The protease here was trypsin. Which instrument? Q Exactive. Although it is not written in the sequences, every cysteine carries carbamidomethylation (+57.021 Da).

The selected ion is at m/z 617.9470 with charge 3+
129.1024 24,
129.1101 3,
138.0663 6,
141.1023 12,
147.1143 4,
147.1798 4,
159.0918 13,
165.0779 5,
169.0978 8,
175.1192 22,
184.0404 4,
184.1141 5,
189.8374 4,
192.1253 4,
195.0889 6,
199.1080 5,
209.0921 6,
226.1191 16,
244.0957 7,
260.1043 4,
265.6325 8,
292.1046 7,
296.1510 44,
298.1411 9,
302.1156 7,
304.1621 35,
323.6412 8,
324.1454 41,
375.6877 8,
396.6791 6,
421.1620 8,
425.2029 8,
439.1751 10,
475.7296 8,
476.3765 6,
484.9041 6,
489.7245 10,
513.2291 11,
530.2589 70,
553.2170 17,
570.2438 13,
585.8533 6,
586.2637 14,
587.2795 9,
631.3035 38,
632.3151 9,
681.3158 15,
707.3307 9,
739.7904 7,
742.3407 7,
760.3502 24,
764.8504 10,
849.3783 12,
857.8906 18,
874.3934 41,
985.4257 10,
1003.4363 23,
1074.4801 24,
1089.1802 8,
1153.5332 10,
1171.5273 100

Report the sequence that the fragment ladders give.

The precursor, m/z 617.9470 with charge state 3+, has neutral mass 1850.819 Da.

y ions in order from the C-terminus, measured from water plus a proton (19.018):
y1 175.1192: +156.1014 = R
y2 304.1621: +129.0429 = E
y4 530.2589: +226.0968 = a gap that may be E + P (this step gives no order)
y5 631.3035: +101.0446 = T
y6 760.3502: +129.0467 = E
y7 874.3934: +114.0432 = N
y8 1003.4363: +129.0429 = E
y9 1074.4801: +71.0438 = A
y10 1171.5273: +97.0472 = P
The last y ion falls 680.30 short of MH+, which corresponds to a gap that this step does not resolve

b ladder from the N-terminus, baseline proton = 1.007:
b2 324.1454: +323.1381 = a gap that may be H + W (this step gives no order)
b3 439.1751: +115.0297 = D
b4 553.2170: +114.0419 = N
b5 681.3158: +128.0988 = K

These singly charged ions give only part of the sequence: [323.1381]DNKPAENET[226.0968]ER.

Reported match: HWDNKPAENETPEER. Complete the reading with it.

HW accounts for the 323.1381 gap (calc. 323.138).
PE accounts for the 226.0968 gap (calc. 226.095).
The whole peptide comes to 1850.818 Da, against 1850.819 measured.

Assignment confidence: 0.99
Assignments: y1 at 175.12; y2 at 304.16; y4 at 530.26; y4++ at 265.63; y5 at 631.30; y6 at 760.35; y7 at 874.39; y8 at 1003.44; y9 at 1074.48; y10 at 1171.53; y10++ at 586.26; y12++ at 707.33; y13++ at 764.85; y14++ at 857.89; b2 at 324.15; b3 at 439.18; b4 at 553.22; b5 at 681.32; b7++ at 425.20; b8++ at 489.72; y4-NH3 at 513.23; y6-H2O at 742.34; y8-H2O at 985.43; y14-NH3++ at 849.38; b3-H2O at 421.16; a2 at 296.15; PA-CO internal at 141.10; PA internal at 169.10; TP internal at 199.11; EN internal at 244.10; PAE internal at 298.14; WD internal at 302.12; immonium W at 159.09